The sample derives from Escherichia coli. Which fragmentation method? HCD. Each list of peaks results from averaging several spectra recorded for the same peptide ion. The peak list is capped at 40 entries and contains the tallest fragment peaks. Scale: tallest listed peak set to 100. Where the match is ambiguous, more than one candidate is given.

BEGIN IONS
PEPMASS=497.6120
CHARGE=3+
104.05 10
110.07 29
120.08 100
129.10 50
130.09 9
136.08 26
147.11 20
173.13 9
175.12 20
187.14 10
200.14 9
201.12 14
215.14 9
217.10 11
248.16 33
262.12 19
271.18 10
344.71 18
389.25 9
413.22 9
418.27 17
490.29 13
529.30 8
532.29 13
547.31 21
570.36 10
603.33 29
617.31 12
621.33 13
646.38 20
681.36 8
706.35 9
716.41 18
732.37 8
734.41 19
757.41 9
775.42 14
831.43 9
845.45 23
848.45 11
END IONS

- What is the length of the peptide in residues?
  13 residues long.

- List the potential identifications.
  LFRN(+0.98)ALEVEGLTK
Confidence: 0.98

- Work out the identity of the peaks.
  147.11 is y(1) +K, 248.16 is y(2) +T, 418.27 is y(4) +GL, 547.31 is y(5) +E, 646.38 is y(6) +V, 775.42 is y(7) +E, 532.29 is b(4), 603.33 is b(5) +A, 716.41 is b(6) +L, 845.45 is b(7) +E, 129.10 is y(1)-H2O, 130.09 is y(1)-NH3, 201.12 is y(4)-NH3++, 529.30 is y(5)-H2O, 757.41 is y(7)-H2O, 187.14 is internal-LT-CO, 215.14 is internal-LT, 120.08 is immonium F

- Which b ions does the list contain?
  b4, b5, b6 and b7.

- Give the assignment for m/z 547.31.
  The peak at m/z 547.31 is assigned to y(5), which represents the last 5 residues (EGLTK), charge 1+.